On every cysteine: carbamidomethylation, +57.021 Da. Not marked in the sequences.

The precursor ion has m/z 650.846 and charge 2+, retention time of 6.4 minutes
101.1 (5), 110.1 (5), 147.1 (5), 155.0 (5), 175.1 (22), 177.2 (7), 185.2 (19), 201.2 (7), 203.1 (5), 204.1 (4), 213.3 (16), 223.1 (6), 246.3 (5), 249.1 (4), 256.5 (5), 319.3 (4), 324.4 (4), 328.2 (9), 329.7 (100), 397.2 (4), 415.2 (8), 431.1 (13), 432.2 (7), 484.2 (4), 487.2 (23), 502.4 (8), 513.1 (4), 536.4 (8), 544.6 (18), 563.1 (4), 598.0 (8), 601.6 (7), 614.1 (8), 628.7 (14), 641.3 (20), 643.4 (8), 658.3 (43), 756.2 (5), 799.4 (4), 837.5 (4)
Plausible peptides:
1) LVDSLDPETRR, very strong, 99%
PTMs: none; Formula: C54H93N17O20; Calculated monoisotopic mass: 1299.6783 Da; Bonds covered: 6 of 10; Order not fixed by the main ion series: L1-V2, L5-D6, P7-E8, T9-R10
Fragment annotation:
* 329.7 = y5++
* 658.3 = y5
* 487.2 = y8++
* 175.1 = y1
* 641.3 = y5-NH3
* 185.2 = a2
* 544.6 = y9++
* 213.3 = b2
* 328.2 = b3
* 415.2 = b4
* 643.4 = b6
* 432.2 = y3
* 397.2 = b4-H2O

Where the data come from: Digestion was done with trypsin. Mass spectrometer: Orbitrap Fusion Lumos. Fragment m/z values are accurate only to about 0.5.